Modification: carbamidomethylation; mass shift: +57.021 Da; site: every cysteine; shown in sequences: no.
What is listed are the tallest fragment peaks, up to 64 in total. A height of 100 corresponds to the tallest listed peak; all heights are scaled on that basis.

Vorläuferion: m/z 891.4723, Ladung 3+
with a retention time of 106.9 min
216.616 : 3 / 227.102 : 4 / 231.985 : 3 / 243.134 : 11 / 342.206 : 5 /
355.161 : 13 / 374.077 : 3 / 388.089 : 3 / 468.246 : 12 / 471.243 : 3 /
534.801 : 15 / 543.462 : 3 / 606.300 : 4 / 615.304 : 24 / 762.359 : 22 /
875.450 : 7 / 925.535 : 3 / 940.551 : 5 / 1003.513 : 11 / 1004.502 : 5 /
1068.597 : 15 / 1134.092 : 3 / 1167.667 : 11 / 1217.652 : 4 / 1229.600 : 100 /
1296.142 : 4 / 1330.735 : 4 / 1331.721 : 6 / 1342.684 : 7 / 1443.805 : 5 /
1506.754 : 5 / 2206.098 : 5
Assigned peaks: 762.359 [y6], 875.450 [y7 +L], 1003.513 [y8 +Q], 1229.600 [y10 +PE], 615.304 [y10^2+], 1342.684 [y11 +L], 1068.597 [b9], 534.801 [b9^2+], 1167.667 [b10 +V], 1330.735 [b11 +Y], 1443.805 [b12 +L], 606.300 [y10-18^2+], 468.246 [b4-17], 227.102 [internal PE], 243.134 [internal EL], 342.206 [internal LDI], 355.161 [internal PEQ], 471.243 [internal ELDI]
Best hit: VQKELDILEVYLPEQLSEEELR (good, 90%)
Modifications: none; Monoisotopic mass: 2671.3956 Da; Precursor error: -0.2 ppm; Matched intensity: 83%; Species: Bacillus subtilis; Observed mass: 2671.395 Da

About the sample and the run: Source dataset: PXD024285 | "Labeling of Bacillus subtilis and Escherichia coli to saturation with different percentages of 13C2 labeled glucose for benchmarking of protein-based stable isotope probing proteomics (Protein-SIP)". Organisms in this study: Escherichia coli and Bacillus subtilis subsp. subtilis 6051-HGW. Experimental condition: strain: ATCC 6051; material: cells; medium: Bacillus minimal medium with glucose; treatment: glucose-2-13C labeling; dose: 0% 13C2 glucose (natural abundance). The protease here was trypsin. Spectra were recorded on Q Exactive Plus using HCD fragmentation.